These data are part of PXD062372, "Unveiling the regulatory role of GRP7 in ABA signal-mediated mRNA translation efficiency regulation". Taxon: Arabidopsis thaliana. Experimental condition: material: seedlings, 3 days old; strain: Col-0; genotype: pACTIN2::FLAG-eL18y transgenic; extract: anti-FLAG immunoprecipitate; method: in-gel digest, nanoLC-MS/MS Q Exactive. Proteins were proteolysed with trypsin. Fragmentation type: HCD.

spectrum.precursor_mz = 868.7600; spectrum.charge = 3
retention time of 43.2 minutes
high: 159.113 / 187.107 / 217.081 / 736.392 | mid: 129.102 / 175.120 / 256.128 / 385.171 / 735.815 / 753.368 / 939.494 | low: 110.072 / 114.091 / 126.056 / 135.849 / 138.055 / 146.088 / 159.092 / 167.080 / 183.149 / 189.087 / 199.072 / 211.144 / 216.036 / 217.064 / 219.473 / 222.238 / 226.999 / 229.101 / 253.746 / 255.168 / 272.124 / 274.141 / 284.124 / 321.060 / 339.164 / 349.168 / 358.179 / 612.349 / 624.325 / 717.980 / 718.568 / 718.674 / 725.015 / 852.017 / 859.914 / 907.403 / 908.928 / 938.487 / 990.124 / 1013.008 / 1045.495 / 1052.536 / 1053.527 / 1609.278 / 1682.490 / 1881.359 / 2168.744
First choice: SVSELPIM[+15.9949]HQDWLNGKEFKC[+71.0371]R
Estimated probability: 35%
Other contenders: SVSELPIMHQDW[+15.9949]LNGKEFKC[+71.0371]R [5%]
Positional isomers that this scan does not fully resolve.
Observed mass: 2603.258 Da
Peak labels for the leading candidate: a2 = 159.11, b2 = 187.11, int SE = 217.08, b4-H2O = 385.17, b3-H2O = 256.13, y7 isotope = 939.49, y1 = 175.12, y5 = 753.37, y7 = 938.49, y8 = 1052.54, immonium W = 159.09, y4 = 624.33, int LP = 211.14, immonium H = 110.07, int SE-H2O = 199.07, y2 = 349.17, int PIM[+15.9949] = 358.18, b3 = 274.14, int LP-CO = 183.15, int SE-CO = 189.09